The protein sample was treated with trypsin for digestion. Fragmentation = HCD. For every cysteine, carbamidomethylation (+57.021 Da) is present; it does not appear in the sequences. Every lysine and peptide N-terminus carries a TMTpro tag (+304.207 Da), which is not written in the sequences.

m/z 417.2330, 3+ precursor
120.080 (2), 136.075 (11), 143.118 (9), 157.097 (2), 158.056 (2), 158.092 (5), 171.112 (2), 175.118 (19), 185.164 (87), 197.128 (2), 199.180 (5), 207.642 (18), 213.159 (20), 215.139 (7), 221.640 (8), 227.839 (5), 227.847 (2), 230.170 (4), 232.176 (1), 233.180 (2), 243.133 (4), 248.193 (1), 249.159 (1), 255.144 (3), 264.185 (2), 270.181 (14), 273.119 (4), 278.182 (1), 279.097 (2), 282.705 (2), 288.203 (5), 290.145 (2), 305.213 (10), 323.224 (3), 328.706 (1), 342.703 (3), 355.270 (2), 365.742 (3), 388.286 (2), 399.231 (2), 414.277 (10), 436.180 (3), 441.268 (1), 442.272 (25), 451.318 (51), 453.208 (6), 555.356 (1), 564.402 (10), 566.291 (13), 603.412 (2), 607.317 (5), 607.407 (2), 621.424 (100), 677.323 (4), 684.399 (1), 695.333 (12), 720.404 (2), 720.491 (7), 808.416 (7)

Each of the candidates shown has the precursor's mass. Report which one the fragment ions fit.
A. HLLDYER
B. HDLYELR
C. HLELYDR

Choice C (HLELYDR). Totals of matched b and y ions: 7 for A, 5 for B and 12 for C.

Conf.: secure, 99%
Fragment assignments: Y immonium 136.075 | y1-NH3+ 158.092 | y1+ 175.118 | b1++ 221.640 | y2-NH3+ 273.119 | b2++ 278.182 | y2+ 290.145 | cleaved tag 305.213 | b3++ 342.703 | a1+ 414.277 | y3-NH3+ 436.180 | b1+ 442.272 | y3+ 453.208 | b2+ 555.356 | y4+ 566.291 | y5-H2O+ 677.323 | b3+ 684.399 | y5+ 695.333 | y6+ 808.416